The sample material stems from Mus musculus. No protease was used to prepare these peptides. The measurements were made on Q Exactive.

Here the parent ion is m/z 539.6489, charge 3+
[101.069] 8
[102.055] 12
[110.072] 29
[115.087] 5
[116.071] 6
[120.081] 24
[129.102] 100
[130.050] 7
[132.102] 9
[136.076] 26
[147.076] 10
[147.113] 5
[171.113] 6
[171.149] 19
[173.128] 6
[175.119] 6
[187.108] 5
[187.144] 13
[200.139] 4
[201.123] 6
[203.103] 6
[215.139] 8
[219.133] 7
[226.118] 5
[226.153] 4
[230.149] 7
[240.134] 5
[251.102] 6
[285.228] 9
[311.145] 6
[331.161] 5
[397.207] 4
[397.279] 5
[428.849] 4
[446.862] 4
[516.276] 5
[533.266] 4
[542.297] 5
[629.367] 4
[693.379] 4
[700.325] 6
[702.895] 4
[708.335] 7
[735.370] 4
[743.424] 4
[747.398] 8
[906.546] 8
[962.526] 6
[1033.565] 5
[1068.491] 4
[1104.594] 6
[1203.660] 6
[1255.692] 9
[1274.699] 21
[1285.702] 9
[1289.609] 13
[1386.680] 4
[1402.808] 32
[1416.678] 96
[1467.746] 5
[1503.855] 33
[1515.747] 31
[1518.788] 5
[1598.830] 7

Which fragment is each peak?
- E immonium, 102.055
- y1, 132.102
- a2, 187.144
- y2-H2O, 201.123
- b2, 215.139
- y2, 219.133
- internal-SGVS, 331.161
- b15 2+, 743.424
- y7, 747.398
- y9, 962.526
- y10, 1033.565
- y11, 1104.594
- y12, 1203.660
- y13, 1274.699
- y14, 1402.808
- y15, 1503.855

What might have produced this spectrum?
ITKAVAASKERSGVSL [99%]

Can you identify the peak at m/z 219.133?
The ion y2 accounts for m/z 219.133: the last 2 residues (SL), charge 1+.